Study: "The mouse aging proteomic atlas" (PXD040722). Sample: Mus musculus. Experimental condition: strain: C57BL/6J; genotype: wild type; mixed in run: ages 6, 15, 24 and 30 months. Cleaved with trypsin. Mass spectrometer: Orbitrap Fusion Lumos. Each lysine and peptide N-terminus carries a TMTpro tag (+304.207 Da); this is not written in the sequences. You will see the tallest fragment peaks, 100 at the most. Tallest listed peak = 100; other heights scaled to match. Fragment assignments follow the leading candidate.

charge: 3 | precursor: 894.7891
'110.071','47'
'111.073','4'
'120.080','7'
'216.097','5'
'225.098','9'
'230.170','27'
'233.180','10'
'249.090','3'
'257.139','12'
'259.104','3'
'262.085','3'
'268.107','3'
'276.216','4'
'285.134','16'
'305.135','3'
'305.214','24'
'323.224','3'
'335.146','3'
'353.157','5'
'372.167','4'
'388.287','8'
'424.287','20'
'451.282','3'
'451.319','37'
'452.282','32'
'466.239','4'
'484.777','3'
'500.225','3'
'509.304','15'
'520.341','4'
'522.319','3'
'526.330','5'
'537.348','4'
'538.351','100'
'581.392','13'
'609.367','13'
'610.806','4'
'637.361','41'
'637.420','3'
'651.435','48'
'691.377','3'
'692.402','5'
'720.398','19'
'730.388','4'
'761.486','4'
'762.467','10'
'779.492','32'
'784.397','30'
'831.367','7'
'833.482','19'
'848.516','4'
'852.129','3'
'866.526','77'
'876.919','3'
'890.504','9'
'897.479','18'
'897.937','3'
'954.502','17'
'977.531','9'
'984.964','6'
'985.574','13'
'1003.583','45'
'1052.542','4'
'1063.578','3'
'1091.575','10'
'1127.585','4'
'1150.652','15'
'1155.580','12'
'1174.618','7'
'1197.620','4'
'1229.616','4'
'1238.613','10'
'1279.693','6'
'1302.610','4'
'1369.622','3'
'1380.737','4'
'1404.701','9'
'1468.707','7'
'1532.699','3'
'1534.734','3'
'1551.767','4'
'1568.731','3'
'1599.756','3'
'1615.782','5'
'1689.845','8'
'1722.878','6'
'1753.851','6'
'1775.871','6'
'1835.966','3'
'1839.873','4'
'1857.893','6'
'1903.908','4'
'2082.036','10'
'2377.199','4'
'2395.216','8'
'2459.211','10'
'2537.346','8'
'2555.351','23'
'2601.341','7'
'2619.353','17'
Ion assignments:
  451.319 y1 +K
  538.351 y2 +S
  651.435 y3 +I
  779.492 y4 +Q
  866.526 y5 +S
  1003.583 y6 +H
  1150.652 y7 +F
  1279.693 y8 +E
  1380.737 y9 +T
  452.282 b1 +F
  509.304 b2 +G
  637.361 b3 +Q
  784.397 b4 +M[Oxidation]
  897.479 b5 +L
  954.502 b6 +G
  1155.580 b8 +SN
  1302.610 b9 +M[Oxidation]
  1532.699 b11 +TE
  520.341 y2-H2O
  761.486 y4-H2O
  762.467 y4-NH3
  848.516 y5-H2O
  985.574 y6-H2O
  720.398 b4-CH4SO
  833.482 b5-CH4SO
  890.504 b6-CH4SO
  977.531 b7-CH4SO
  1091.575 b8-CH4SO
  1238.613 b9-CH4SO
  1468.707 b11-CH4SO
  1839.873 b14-CH4SO
  424.287 a1
  609.367 a3
  1127.585 a8
  216.097 SQ internal
  225.098 HS internal
  249.090 M[Oxidation]T internal
  257.139 FH-CO internal
  259.104 GSN internal
  262.085 NM[Oxidation] internal
  285.134 FH internal
  335.146 HSQ-H2O internal
  353.157 HSQ internal
  372.167 FHS internal
  466.239 HSQI internal
  500.225 FHSQ internal
  110.071 imm H
  120.080 imm F
  305.214 intact tag
  111.073 imm H iso1
Proposed peptide: FGQM[Oxidation]LGSNM[Oxidation]TEFHSQISK, probability 99%
PTMs: oxidation on M4 and oxidation on M9
Elemental formula: C104[13C]14H186N26[15N]4O36S2
Theoretical neutral mass: 2681.3439 Da
Precursor mass error: +0.6 ppm
Matched intensity: 73%
Bond coverage: 16 of 17
Protein match: Cytoplasmic dynein 1 heavy chain 1 (Dync1h1, Q9JHU4)
Position in protein: 1129-1146
Order not fixed by the main ion series: S7-N8